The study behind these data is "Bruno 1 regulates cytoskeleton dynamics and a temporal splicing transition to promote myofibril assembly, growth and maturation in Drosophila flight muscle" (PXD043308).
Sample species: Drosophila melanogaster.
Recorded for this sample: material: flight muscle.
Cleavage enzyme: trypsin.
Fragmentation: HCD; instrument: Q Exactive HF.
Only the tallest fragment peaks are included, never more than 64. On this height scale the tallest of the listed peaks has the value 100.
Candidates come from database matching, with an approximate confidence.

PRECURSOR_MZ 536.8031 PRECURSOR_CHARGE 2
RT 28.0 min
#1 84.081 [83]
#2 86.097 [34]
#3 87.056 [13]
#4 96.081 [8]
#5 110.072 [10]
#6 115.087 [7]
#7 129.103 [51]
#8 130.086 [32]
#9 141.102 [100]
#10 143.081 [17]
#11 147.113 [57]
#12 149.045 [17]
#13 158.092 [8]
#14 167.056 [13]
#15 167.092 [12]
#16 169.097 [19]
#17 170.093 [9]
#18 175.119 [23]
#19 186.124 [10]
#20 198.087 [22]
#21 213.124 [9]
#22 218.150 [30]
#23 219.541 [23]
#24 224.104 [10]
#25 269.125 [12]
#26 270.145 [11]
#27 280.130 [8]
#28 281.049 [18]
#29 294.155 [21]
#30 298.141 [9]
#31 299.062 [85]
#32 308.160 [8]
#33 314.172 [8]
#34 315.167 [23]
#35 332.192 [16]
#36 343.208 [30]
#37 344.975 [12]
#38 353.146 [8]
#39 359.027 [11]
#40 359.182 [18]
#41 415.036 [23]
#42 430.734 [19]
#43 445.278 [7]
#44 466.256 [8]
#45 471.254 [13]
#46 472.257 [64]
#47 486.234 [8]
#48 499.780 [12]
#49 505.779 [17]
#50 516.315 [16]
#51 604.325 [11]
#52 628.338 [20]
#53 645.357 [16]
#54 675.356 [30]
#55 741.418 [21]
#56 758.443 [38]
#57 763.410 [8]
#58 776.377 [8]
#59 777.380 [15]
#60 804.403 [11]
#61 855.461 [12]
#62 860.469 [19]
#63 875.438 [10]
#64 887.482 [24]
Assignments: y1 = 147.113, y2 = 218.150, y3 = 332.192, y4 = 445.278, y5 = 516.315, y6 = 645.357, y7 = 758.443, y8 = 887.482, b2 = 315.167, b5 = 628.338, b6 = 741.418, b7 = 855.461, y1-H2O = 129.103, y1-NH3 = 130.086, b2-NH3 = 298.141, b4-H2O^2 = 270.145, int. LEA = 314.172, imm K-NH3 = 84.081, imm L/I = 86.097, imm N = 87.056
Candidate peptides:
* K[Carbamidomethyl]ELEALNAK | more likely than not
* [Carbamidomethyl]-KELEALNAK | less likely
Same sequence; the site is what is uncertain.